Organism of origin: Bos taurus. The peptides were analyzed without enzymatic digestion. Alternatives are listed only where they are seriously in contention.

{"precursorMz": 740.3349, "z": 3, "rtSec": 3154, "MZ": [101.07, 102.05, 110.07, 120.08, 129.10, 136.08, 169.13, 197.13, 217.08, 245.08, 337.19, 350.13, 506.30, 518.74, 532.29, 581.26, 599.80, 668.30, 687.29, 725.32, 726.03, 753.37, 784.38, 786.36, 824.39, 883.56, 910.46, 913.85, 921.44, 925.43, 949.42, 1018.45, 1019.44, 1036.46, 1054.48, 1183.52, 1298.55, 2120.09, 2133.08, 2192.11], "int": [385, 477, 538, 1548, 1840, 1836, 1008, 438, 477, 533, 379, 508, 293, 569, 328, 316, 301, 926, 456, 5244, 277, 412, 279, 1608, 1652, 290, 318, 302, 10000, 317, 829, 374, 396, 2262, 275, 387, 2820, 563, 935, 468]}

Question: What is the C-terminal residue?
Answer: D (aspartate).

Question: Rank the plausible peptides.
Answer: DEEGKGAVYSFDPVGSYQRD (0.99)

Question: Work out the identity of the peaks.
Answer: 921.44 [y8]; 725.32 [y6]; 1298.55 [b12]; 1036.46 [b10]; 136.08 [Imm-Y]; 824.39 [y7]; 786.36 [b8]; 120.08 [Imm-F]; 169.13 [internal PV-CO]; 668.30 [y5]; 949.42 [b9]; 518.74 [b10²⁺]; 245.08 [b2]; 350.13 [internal SFD]; 102.05 [Imm-E]; 217.08 [a2]; 687.29 [b7]; 197.13 [internal PV]; 1183.52 [b11]; 101.07 [Imm-Q]; 1018.45 [b10-H2O]; 581.26 [y4]

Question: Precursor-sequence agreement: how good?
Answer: The calculated m/z comes out at 740.3344, for an error of +0.6 ppm.

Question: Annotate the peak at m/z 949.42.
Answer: At m/z 949.42: b9, corresponding to the first 9 residues (DEEGKGAVY), charge 1+.

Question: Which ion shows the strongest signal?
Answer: The ion y8 gives the peak at m/z 921.44; it corresponds to the last 8 residues (PVGSYQRD), charge 1+.